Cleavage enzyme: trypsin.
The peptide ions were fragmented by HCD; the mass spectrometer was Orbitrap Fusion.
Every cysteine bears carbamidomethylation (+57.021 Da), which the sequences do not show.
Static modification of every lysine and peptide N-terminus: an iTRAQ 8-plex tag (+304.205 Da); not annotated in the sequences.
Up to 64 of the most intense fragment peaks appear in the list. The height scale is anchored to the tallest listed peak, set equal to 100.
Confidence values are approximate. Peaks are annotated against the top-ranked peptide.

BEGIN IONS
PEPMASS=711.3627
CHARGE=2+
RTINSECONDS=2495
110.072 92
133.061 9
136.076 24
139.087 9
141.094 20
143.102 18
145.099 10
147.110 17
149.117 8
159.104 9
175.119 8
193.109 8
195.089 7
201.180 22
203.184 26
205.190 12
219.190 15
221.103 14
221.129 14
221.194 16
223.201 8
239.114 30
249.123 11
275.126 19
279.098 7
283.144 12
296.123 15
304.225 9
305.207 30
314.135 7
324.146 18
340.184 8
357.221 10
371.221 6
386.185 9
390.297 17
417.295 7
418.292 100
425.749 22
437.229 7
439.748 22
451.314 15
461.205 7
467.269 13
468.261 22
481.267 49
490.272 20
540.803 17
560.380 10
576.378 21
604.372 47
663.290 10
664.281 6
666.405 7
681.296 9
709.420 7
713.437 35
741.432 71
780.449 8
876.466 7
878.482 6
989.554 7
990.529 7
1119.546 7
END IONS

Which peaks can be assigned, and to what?
133.06 is y1+ +N, 296.12 is y2+ +Y, 681.30 is y5+ +HTF, 418.29 is b1+ +I, 604.37 is b2+ +W, 741.43 is b3+ +H, 878.48 is b4+ +H, 439.75 is b4++, 490.27 is b5++ +T, 279.10 is y2-NH3+, 663.29 is y5-H2O+, 481.27 is b5-H2O++, 390.30 is a1+, 576.38 is a2+, 713.44 is a3+, 221.10 is internal HT-H2O, 221.13 is internal TF-CO, 239.11 is internal HT, 249.12 is internal TF, 275.13 is internal HH, 324.15 is internal WH, 461.21 is internal WHH, 110.07 is imm H, 136.08 is imm Y

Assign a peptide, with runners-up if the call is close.
IWHHTFYN, probability 99%

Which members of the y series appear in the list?
y1, y2 and y5.

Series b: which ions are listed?
b1, b2, b3, b4 and b5.